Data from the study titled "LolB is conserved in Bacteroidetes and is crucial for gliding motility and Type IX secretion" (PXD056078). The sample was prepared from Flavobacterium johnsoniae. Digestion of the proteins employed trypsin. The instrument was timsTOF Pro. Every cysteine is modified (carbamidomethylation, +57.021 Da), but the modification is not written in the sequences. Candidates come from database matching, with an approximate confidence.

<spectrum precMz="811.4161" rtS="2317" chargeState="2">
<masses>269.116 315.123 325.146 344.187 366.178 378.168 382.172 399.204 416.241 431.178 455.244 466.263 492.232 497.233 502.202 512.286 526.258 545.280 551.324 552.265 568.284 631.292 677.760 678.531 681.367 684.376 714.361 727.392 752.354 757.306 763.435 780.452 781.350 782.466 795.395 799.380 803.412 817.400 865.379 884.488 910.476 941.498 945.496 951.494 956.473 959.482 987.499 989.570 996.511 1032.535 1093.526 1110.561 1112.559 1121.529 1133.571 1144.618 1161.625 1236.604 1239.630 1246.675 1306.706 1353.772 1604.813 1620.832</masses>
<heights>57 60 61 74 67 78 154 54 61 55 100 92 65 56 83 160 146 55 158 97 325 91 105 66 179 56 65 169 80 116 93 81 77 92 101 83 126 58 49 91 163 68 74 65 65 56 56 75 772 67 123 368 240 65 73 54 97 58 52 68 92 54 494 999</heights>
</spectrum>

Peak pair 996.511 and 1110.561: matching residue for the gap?
Measured gap 114.050 versus residue mass 114.043: a match to asparagine (N).

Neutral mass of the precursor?
Computed: 1620.818 Da. Method: (m/z − 1.00728) × 2.

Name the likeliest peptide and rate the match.
1. AVNNINSEVINALNH | near certain

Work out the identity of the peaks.
- 568.284: y5+
- 681.367: y6+
- 455.244: y8++
- 996.511: y9+
- 1110.561: y10+
- 399.204: b4+
- 512.286: b5+
- 1239.630: b12+
- 366.178: y3-NH3+
- 1093.526: y10-NH3+
- 382.172: b4-NH3+